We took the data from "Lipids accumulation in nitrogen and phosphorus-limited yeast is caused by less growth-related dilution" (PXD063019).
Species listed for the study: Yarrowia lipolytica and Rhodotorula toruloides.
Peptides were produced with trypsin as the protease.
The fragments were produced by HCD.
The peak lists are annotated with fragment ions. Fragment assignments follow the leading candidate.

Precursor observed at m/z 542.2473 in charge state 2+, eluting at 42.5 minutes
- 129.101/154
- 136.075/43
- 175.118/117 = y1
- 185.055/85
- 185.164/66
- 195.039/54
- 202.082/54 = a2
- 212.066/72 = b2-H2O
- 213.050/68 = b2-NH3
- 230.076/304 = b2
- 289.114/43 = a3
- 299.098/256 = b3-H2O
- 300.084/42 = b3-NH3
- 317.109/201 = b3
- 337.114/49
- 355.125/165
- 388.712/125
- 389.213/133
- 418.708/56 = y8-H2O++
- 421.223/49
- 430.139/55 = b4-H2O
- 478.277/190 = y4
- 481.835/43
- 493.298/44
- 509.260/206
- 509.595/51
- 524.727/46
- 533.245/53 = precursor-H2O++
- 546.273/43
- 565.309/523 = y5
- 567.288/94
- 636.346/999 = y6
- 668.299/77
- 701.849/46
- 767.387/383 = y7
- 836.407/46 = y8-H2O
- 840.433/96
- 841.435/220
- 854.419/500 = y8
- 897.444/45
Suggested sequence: DNSMASGFVR (prob. 0.99)
Molecular formula: C44H70N14O16S
Mass error: -1.3 ppm
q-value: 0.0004
Observed mass: 1082.480 Da
Order taken from the database: D1-N2, G7-V9